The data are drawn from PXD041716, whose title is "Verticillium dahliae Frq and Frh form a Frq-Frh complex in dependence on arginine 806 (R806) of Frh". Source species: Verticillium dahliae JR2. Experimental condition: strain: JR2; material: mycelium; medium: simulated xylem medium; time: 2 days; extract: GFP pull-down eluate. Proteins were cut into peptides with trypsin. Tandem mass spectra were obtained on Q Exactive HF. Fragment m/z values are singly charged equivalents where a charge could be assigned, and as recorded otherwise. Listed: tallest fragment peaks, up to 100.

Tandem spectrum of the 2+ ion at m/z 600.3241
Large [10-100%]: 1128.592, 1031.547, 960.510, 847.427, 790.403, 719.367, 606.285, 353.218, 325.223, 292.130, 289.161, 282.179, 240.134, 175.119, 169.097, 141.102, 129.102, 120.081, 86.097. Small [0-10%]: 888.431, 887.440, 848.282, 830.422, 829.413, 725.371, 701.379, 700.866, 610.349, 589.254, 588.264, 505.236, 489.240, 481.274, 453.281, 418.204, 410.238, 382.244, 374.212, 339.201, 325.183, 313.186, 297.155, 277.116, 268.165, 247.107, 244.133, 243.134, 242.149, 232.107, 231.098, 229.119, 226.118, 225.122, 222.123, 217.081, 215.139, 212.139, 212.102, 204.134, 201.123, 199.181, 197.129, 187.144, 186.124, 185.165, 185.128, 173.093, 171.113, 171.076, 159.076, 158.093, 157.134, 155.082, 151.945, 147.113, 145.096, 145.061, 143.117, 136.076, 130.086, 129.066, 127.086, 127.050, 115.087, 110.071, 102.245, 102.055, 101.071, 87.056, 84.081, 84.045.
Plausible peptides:
* APALGALTSENR, 99%
PTMs: none; Chemical formula: C50H86N16O18; Monoisotopic mass: 1198.6306 Da; Precursor error: +2.5 ppm; Measured neutral mass: 1198.634 Da; Stretches of unproven order: none
Ion assignments: immonium E-H2O at 84.045, immonium L/I at 86.097, immonium N at 87.056, int GA-CO at 101.071, immonium E at 102.055, int GA at 129.066, a2 at 141.102, int LG-CO at 143.117, int AL-CO at 157.134, y1-NH3 at 158.093, b2 at 169.097, int LG at 171.113, y1 at 175.119, int AL at 185.128, int LT-CO at 187.144, int LT-H2O at 197.129, a3 at 212.139, int LT at 215.139, int SE at 217.081, b3-H2O at 222.123, b3 at 240.134, int ALG at 242.149, int PAL at 282.179, y2 at 289.161, int ALGA at 313.186, a4 at 325.223, int PALG at 339.201, b4 at 353.218, a5 at 382.244, b5 at 410.238, y3 at 418.204, a6 at 453.281, b6 at 481.274, y4 at 505.236, y5-NH3 at 589.254, y5 at 606.285, y6 at 719.367, y7 at 790.403, y8-H2O at 829.413, y8 at 847.427, y9 at 960.510, y10 at 1031.547, y11 at 1128.592